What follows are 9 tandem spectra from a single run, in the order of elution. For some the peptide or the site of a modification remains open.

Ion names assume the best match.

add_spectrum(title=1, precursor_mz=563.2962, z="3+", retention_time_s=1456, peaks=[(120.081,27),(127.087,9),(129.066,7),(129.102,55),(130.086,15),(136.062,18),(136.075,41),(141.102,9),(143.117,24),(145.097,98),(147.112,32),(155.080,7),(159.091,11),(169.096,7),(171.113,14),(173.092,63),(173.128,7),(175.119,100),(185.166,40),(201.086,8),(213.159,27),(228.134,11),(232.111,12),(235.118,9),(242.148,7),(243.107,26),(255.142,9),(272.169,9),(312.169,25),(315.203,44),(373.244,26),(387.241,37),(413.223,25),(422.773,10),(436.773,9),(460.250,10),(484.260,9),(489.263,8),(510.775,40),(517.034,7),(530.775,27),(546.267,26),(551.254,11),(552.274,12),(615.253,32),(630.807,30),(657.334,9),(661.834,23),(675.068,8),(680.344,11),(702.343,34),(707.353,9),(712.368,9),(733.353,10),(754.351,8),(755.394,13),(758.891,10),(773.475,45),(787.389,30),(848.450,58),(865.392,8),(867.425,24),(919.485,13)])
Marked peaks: 243.107 = y2, 615.253 = y5, 702.343 = y12 2+, 758.891 = y13 2+, 787.389 = y14 2+, 171.113 = b2, 773.475 = b7, 387.241 = b7 2+, 436.773 = b8 2+, 551.254 = y5-CH4SO, 755.394 = y14-CH4SO 2+, 143.117 = a2
Shortlist:
1. LGIVRPHVAEPM[Oxidation]QHS selected as M+1 (0.99)
Intensity explained: 20%
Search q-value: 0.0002
Stretches of unproven order: V4-H7, A9-E10, P11-Q13, H14-S15

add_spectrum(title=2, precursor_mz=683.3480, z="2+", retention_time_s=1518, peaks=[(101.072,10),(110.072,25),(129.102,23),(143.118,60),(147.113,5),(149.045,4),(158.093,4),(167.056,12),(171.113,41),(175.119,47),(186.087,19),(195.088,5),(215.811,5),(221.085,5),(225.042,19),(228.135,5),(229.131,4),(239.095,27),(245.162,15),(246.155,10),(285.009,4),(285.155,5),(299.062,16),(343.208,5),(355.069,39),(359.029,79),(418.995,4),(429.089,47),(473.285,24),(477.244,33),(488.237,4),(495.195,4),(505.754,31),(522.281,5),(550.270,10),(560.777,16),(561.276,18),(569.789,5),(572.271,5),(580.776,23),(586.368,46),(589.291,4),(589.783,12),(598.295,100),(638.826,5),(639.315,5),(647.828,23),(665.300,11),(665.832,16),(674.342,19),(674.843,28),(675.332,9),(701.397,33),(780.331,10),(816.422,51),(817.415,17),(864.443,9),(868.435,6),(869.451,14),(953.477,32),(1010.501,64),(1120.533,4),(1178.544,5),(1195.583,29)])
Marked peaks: 175.119 = y1, 246.155 = y2, 473.285 = y5, 586.368 = y6, 701.397 = y7, 816.422 = y8, 953.477 = y9, 477.244 = y9 2+, 1010.501 = y10, 505.754 = y10 2+, 569.789 = y11 2+, 1195.583 = y12, 598.295 = y12 2+, 647.828 = y13 2+, 171.113 = b2, 228.135 = b3, 550.270 = b6, 665.300 = b7, 780.331 = b8, 1120.533 = b12, 560.777 = b12 2+, 158.093 = y1-NH3, 229.131 = y2-NH3, 561.276 = y11-NH3 2+, 1178.544 = y12-NH3, 589.291 = y12-H2O 2+, 589.783 = y12-NH3 2+, 638.826 = y13-H2O 2+, 639.315 = y13-NH3 2+, 143.118 = a2, 522.281 = a6, 674.342 = precursor-H2O 2+, 674.843 = precursor-NH3 2+, 186.087 = internal-GQ, 195.088 = internal-GH, 285.155 = internal-VGQ, 101.072 = immonium Q, 110.072 = immonium H
Shortlist:
1. AVGQGHN[Deamidated]DLGGLAR (0.99)
Precursor mass error: +1.3 ppm
Intensity explained: 67%
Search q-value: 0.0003
Stretches of unproven order: G10-L12

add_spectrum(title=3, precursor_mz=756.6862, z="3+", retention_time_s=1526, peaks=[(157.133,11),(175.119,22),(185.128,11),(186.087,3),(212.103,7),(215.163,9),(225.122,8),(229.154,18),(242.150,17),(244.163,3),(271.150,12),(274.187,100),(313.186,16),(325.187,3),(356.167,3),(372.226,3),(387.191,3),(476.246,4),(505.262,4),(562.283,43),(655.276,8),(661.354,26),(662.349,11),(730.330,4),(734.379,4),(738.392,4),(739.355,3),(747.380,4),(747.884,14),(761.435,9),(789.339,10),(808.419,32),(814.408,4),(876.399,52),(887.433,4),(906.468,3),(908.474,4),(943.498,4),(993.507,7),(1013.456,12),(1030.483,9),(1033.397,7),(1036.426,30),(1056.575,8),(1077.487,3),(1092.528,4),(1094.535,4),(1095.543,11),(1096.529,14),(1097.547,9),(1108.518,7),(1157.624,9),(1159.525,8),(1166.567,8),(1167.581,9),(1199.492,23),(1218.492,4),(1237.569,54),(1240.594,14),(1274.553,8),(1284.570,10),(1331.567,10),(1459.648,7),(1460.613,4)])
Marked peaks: 505.262 = y4, 562.283 = y5, 661.354 = y6, 808.419 = y7, 993.507 = y9, 1108.518 = y10, 1237.569 = y11, 1013.456 = y18 2+, 1077.487 = y19 2+, 242.150 = b2, 814.408 = b7, 1030.483 = b9, 1159.525 = b10, 1274.553 = b11, 1331.567 = b12, 1459.648 = b13, 730.330 = b13 2+, 387.191 = y3-NH3, 225.122 = b2-NH3, 325.187 = b3-H2O
Shortlist:
1. IQTDRAETDEDGQFVGTQEK selected as M+1 (0.99)
Intensity explained: 34%
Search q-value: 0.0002
Stretches of unproven order: T3-E7, T8-D9, T17-K20

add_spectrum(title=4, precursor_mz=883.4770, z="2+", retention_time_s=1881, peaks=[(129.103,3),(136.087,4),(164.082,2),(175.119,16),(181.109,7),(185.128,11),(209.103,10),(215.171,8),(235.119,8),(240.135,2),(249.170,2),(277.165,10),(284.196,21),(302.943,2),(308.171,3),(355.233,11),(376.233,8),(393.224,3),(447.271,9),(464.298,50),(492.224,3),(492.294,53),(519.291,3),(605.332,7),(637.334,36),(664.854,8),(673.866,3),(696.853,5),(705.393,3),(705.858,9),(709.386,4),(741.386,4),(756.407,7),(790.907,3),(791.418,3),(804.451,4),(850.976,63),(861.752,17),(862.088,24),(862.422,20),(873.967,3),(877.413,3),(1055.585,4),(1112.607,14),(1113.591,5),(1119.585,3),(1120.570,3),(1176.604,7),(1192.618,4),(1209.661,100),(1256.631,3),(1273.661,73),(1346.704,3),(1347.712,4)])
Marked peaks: 175.119 = y1, 519.291 = y5, 705.393 = y7, 804.451 = y8, 1119.585 = y11, 1176.604 = y12, 1273.661 = y13, 637.334 = y13 2+, 705.858 = y14 2+, 741.386 = y15 2+, 790.907 = y16 2+, 185.128 = b2, 284.196 = b3, 355.233 = b4, 492.294 = b5, 1347.712 = b14, 1055.585 = y11-CH4SO, 1112.607 = y12-CH4SO, 1209.661 = y13-CH4SO, 1256.631 = y13-NH3, 605.332 = y13-CH4SO 2+, 673.866 = y14-CH4SO 2+, 696.853 = y14-H2O 2+, 709.386 = y15-CH4SO 2+, 464.298 = a5, 850.976 = precursor-CH4SO 2+, 873.967 = precursor-H2O 2+, 308.171 = internal-VAH
Shortlist:
1. ALVAHPGPAM[Oxidation]VSVTGSVR selected as M+1 (0.99)
Intensity explained: 75%
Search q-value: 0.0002
Stretches of unproven order: A1-L2, P8-M10, S12-V13, G15-V17

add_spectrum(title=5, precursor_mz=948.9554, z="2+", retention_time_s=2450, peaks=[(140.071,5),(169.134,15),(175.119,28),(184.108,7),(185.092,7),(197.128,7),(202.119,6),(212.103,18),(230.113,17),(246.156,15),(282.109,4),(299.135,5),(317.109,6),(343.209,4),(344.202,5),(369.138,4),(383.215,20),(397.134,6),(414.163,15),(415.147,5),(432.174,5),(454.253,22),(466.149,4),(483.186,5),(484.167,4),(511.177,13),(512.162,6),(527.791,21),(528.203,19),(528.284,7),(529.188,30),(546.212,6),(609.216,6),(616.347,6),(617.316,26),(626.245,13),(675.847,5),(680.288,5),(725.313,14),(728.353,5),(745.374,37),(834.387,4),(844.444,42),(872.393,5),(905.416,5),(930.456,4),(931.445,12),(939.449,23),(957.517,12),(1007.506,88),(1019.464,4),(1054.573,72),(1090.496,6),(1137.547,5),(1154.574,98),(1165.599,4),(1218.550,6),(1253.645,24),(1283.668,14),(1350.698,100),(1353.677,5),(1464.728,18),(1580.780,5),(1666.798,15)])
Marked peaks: 175.119 = y1, 246.156 = y2, 383.215 = y3, 454.253 = y4, 617.316 = y5, 745.374 = y6, 844.444 = y7, 1007.506 = y8, 1154.574 = y9, 1253.645 = y10, 1350.698 = y11, 675.847 = y11 2+, 1464.728 = y12, 1666.798 = y14, 230.113 = b2, 432.174 = b4, 546.212 = b5, 728.353 = y6-NH3, 1137.547 = y9-NH3, 212.103 = b2-H2O, 299.135 = b3-H2O, 414.163 = b4-H2O, 415.147 = b4-NH3, 528.203 = b5-H2O, 529.188 = b5-NH3, 626.245 = b6-NH3, 725.313 = b7-NH3, 202.119 = a2, 939.449 = precursor-H2O 2+, 169.134 = internal-PV-CO, 197.128 = internal-PV, 317.109 = internal-SDN
Shortlist:
1. QTSDNPVFYVQYAHAR selected as M+1 (0.99)
Intensity explained: 73%
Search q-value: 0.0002
Stretches of unproven order: Q1-T2, S3-D4

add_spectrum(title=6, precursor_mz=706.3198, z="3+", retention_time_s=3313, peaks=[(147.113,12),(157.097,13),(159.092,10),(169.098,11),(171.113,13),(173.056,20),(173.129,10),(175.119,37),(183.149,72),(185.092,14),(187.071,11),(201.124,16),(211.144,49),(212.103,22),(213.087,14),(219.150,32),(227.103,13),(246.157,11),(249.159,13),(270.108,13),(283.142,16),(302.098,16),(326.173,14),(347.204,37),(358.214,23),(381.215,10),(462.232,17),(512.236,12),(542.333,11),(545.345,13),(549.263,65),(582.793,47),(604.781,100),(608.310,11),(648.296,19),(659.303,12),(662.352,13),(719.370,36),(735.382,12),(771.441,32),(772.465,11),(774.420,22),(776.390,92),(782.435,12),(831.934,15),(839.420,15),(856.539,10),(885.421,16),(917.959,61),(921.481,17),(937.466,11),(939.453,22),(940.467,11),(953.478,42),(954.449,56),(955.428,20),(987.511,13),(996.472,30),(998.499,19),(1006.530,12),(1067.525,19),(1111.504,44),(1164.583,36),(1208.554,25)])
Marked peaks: 175.119 = y1, 246.157 = y2, 347.204 = y3, 462.232 = y4, 549.263 = y5, 662.352 = y6, 719.370 = y7, 776.390 = y8, 939.453 = y9, 996.472 = y10, 1111.504 = y11, 1208.554 = y12, 604.781 = y12 2+, 648.296 = y13 2+, 173.056 = b2, 302.098 = b3, 512.236 = b5, 659.303 = b6, 270.108 = internal-PN[Deamidated]G, 358.214 = internal-PLF, 608.310 = internal-PLFYS
Shortlist:
1. DGEPLFYSPN[Deamidated]GYGGLSDTAR (0.99)
Precursor mass error: -0.5 ppm
Intensity explained: 42%
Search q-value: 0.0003
Stretches of unproven order: D1-G2, P4-L5

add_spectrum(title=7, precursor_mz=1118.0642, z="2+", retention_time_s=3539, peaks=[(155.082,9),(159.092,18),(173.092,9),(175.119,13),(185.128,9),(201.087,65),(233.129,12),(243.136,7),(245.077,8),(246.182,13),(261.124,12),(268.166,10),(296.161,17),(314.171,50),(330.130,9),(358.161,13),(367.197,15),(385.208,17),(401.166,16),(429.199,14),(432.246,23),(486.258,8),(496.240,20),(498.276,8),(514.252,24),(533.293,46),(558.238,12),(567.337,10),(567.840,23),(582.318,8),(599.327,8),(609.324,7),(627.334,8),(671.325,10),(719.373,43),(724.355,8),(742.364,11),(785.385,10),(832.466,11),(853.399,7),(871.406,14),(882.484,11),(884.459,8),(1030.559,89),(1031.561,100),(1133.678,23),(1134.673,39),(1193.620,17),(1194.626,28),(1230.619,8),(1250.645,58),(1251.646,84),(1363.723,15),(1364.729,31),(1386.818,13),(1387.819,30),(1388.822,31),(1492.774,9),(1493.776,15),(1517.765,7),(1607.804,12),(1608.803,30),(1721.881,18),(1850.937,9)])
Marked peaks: 246.182 = y2, 432.246 = y4, 533.293 = y5, 719.373 = y6, 1030.559 = y9, 1193.620 = y10, 1250.645 = y11, 1363.723 = y12, 1492.774 = y13, 1607.804 = y14, 201.087 = b2, 314.171 = b3, 385.208 = b4, 514.252 = b5, 627.334 = b6, 742.364 = b7, 871.406 = b8, 296.161 = b3-H2O, 367.197 = b4-H2O, 496.240 = b5-H2O, 609.324 = b6-H2O, 724.355 = b7-H2O, 853.399 = b8-H2O, 173.092 = a2, 486.258 = a5, 185.128 = internal-AI, 233.129 = internal-YP-CO, 243.136 = internal-EL, 245.077 = internal-DE, 261.124 = internal-YP, 358.161 = internal-ELD, 429.199 = internal-AELD, 159.092 = immonium W, 1031.561 = y9 isotope, 1194.626 = y10 isotope, 1251.646 = y11 isotope, 1364.729 = y12 isotope, 1493.776 = y13 isotope, 1608.803 = y14 isotope
Shortlist:
1. EAIAELDELGYPTLWTGEVK selected as M+1 (0.99)
Intensity explained: 74%
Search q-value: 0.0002
Stretches of unproven order: E1-A2, P12-L14, G17-E18, V19-K20

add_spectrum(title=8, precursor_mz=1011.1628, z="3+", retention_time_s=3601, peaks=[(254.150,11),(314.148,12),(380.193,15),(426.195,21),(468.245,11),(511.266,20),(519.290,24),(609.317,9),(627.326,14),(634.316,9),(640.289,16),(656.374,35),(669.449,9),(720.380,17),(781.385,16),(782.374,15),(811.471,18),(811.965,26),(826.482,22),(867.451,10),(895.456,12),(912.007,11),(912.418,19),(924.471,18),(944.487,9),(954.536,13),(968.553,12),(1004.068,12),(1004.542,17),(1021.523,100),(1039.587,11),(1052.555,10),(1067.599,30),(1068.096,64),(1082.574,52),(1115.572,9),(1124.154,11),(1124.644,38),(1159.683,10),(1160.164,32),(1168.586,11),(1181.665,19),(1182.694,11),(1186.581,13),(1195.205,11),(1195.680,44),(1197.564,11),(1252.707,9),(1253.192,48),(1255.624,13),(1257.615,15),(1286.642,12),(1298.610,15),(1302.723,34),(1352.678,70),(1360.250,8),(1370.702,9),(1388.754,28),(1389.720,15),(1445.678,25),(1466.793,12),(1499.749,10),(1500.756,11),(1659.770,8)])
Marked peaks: 720.380 = y7, 867.451 = y8, 924.471 = y9, 1021.523 = y10, 511.266 = y10 2+, 1168.586 = y11, 1255.624 = y12, 1352.678 = y13, 1499.749 = y14, 1659.770 = y15, 1186.581 = b11, 1257.615 = b12, 1370.702 = b13, 1500.756 = y14 isotope
Shortlist:
1. VKDMDLDGIQAALC[Carbamidomethyl]FPSFPGFGGGVFQR selected as M+2 (0.90)
Intensity explained: 25%
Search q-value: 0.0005
Stretches of unproven order: V1-A11, G22-R28

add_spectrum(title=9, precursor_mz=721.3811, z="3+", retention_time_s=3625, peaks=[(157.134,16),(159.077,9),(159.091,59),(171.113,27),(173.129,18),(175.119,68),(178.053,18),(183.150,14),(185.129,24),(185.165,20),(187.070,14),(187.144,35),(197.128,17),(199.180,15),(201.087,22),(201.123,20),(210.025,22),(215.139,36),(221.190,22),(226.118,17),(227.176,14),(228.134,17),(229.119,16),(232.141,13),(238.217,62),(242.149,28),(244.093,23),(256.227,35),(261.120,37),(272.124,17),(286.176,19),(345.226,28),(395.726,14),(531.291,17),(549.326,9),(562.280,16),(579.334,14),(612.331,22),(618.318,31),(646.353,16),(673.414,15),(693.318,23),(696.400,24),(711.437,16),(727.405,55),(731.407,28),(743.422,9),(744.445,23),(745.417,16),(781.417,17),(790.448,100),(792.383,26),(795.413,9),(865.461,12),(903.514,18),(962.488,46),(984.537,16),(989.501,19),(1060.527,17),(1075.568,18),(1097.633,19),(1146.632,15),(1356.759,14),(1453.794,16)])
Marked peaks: 175.119 = y1, 232.141 = y2, 345.226 = y3, 531.291 = y5, 618.318 = y6, 731.407 = y7, 989.501 = y9, 1060.527 = y10, 171.113 = b2, 242.149 = b3
Shortlist:
1. AVANAASFAIALAEELSADLGR selected as M+2 (0.70)
2. AVAN[Deamidated]AASFAIALAEELSADLGR selected as M+1 (0.20)
Either deamidation, or the instrument picked a heavier isotope.

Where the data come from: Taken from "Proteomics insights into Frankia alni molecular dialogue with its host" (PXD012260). Taxon: Frankia alni ACN14a. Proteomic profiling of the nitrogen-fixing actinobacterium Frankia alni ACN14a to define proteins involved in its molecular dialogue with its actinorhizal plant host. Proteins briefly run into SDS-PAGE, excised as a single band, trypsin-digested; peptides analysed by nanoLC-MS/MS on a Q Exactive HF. The sample was digested using trypsin.